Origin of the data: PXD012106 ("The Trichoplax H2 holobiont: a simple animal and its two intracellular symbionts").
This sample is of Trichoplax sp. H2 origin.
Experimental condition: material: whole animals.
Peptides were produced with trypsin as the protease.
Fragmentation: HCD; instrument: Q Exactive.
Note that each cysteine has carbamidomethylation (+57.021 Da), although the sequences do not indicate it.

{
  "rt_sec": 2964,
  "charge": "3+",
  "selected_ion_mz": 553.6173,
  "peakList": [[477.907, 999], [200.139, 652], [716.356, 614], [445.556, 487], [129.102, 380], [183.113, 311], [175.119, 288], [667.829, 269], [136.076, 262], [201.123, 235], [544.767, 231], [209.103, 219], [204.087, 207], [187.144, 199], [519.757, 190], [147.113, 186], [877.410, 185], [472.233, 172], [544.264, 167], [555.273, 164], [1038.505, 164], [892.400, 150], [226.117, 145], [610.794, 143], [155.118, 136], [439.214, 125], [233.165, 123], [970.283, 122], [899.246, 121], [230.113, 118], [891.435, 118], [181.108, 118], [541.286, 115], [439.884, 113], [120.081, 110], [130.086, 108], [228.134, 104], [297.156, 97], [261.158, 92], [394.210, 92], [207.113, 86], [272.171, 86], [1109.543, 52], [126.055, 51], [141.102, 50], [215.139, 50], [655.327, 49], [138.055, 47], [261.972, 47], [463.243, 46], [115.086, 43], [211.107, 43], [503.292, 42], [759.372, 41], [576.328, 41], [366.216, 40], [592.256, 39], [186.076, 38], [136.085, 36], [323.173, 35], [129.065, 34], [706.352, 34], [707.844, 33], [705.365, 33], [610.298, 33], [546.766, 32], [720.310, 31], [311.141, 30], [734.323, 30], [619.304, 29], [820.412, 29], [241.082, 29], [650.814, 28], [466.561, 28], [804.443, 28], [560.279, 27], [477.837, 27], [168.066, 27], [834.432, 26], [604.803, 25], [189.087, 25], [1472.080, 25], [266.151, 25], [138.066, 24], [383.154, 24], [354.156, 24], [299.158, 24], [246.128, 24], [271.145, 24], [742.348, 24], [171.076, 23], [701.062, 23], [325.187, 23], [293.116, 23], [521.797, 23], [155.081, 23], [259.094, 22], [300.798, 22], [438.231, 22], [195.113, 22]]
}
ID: NIPPQAPSQANHQTR 99%
Mods: none
Chemical formula: C69H111N25O23
Calculated mass: 1657.8285 Da
Error: +1.0 ppm
Backbone bonds with an ion: 8 of 14
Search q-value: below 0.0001
Protein: Polyadenylate-binding protein (TRIADDRAFT_27786, B3S125)
Protein positions: 519-533
Neutral mass: 1657.830 Da
Peak assignments: y13^3 477.907, a2 200.139, y13^2 716.356, y12^3 445.556, y1 175.119, y12^2 667.829, y9^2 519.757, y10^2 555.273, y9 1038.505, y11-NH3^2 610.794, y4 541.286, b2 228.134, internal PQA 297.156, internal PPQA 394.210, y10 1109.543, y5 655.327, b2-NH3 211.107, internal PPQ 323.173, y13-NH3^2 707.844, y11-H2O^2 610.298, y10-NH3^2 546.766, y11^2 619.304, y4^2 271.145, b3 325.187